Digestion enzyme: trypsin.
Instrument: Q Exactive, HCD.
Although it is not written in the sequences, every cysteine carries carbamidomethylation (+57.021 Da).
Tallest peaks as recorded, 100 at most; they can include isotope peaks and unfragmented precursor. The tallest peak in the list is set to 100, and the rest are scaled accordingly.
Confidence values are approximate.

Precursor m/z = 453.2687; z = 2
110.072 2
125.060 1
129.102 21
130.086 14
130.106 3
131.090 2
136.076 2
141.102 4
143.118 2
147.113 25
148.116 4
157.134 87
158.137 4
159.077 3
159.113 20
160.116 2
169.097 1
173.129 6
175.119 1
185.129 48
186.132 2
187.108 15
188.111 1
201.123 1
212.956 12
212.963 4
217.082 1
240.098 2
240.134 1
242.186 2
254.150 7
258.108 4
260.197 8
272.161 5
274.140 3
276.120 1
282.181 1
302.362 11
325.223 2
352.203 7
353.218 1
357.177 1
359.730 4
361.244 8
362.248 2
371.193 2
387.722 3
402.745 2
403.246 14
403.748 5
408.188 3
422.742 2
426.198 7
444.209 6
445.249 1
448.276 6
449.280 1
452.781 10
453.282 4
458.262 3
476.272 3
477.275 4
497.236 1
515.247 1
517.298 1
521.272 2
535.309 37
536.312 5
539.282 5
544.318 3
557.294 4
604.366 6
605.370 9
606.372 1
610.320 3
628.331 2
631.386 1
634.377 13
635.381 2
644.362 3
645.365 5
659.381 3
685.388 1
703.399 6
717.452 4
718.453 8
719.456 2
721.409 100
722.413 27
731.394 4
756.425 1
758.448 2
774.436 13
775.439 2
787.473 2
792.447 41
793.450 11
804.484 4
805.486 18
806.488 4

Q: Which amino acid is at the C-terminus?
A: The residue is lysine (K).

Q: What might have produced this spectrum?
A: LASVSSTIK
Probability correct: 99%

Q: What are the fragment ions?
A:
  721.409 y7
  157.134 a2
  185.129 b2
  792.447 y8
  535.309 y5
  722.413 y7 13C
  147.113 y1
  129.102 y1-H2O
  159.113 int. SV-CO
  187.108 int. SV
  130.086 y1-NH3
  774.436 y8-H2O
  634.377 y6
  793.450 y8 13C
  361.244 y3
  260.197 y2
  254.150 b3-H2O
  352.203 y7-H2O++
  448.276 y4
  703.399 y7-H2O
  536.312 y5 13C
  272.161 b3
  158.137 a2 13C
  258.108 int. SST-H2O
  148.116 y1 13C
  458.262 b5
  387.722 y8-H2O++
  130.106 y1-H2O 13C
  274.140 int. SVS
  159.077 int. AS
  131.090 y1-NH3 13C
  186.132 b2 13C
  775.439 y8-H2O 13C
  635.381 y6 13C
  628.331 b7-H2O
  160.116 int. SV-CO 13C
  362.248 y3 13C
  242.186 y2-H2O
  517.298 y5-H2O
  353.218 b4-H2O
  188.111 int. SV 13C
  276.120 int. SST
  169.097 int. SV-H2O
  449.280 y4 13C

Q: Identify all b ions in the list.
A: b2, b3 and b5.

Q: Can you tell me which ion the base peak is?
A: Peak m/z 721.409 -> y7: the last 7 residues (SVSSTIK), charge 1+.

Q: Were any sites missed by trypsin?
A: No site was missed.